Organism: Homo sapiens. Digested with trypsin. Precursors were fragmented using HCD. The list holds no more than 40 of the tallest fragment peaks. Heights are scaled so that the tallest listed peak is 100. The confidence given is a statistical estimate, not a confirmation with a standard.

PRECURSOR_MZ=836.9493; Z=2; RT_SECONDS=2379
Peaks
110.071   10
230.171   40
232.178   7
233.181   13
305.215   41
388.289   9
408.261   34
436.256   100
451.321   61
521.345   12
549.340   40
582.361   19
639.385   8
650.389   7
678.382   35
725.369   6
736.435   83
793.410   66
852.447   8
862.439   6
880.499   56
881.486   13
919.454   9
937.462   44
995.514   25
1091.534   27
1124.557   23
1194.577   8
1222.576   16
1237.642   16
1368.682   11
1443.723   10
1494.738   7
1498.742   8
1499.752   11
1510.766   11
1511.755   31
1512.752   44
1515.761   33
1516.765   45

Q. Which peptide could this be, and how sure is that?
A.
  [TMTpro]-MIEDSGPGMK[TMTpro] 0.99

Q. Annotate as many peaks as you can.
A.
- b1+, 436.26
- y4+, 736.44
- b4+, 793.41
- y1+, 451.32
- b6+, 937.46
- cleaved tag, 305.22
- b2+, 549.34
- b3+, 678.38
- a1+, 408.26
- b8+, 1091.53
- y7+, 995.51
- y8+, 1124.56
- y2+, 582.36
- y9+, 1237.64
- b9+, 1222.58
- a2+, 521.35
- b6-H2O+, 919.45
- y3+, 639.39
- a9+, 1194.58
- a3+, 650.39

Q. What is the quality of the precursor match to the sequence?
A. The theoretical value, m/z 836.9483, yields a relative error of +1.2 ppm.

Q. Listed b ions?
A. b1, b2, b3, b4, b6, b8 and b9.

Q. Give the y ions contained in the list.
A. y1, y2, y3, y4, y7, y8 and y9.